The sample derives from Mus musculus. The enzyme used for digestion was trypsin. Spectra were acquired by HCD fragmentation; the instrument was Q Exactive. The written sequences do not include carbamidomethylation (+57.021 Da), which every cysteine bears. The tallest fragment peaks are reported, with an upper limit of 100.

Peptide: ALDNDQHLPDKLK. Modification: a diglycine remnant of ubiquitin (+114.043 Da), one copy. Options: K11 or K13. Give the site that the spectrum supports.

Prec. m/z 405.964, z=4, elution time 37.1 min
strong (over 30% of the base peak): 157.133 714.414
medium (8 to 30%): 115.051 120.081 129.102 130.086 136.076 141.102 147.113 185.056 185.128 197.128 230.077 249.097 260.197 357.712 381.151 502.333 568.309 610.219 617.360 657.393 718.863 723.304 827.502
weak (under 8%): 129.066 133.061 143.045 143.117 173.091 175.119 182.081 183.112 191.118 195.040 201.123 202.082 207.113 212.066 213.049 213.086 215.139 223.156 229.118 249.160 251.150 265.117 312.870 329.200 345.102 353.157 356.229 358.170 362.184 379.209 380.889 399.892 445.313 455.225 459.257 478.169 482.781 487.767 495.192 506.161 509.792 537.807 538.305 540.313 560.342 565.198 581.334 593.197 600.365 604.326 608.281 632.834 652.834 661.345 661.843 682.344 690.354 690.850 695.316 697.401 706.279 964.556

Modified at K11: ALDNDQHLPDK[GG]LK. Fits K11, not K13: y1 at 147.113 and y2 at 260.197.

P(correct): 99%
Peak labels:
a2	157.13
y5	714.41
y1-H2O	129.10
y1	147.11
b2	185.13
y2	260.20
y1-NH3	130.09
int(DN)	230.08
y3	502.33
y5²⁺	357.71
y6	827.50
int(DQH)	381.15
int(LPDK[GG])	568.31
y11²⁺	718.86
y4	617.36
int(HL)	251.15
y10²⁺ isotope	661.84
y10²⁺	661.35
int(PDK[GG])	455.23
y8-NH3²⁺	538.31
y10-NH3²⁺	652.83
int(HL-CO)	223.16
int(LD-CO)	201.12
y7²⁺	482.78
y9²⁺	604.33
int(DN-CO)	202.08
int(LD)	229.12
y7	964.56
int(NDQH)	495.19
int(QHL)	379.21
int(DND)	345.10
y8-H2O²⁺	537.81
int(PD)	213.09
int(K[GG]L)	356.23
int(DK[GG])	358.17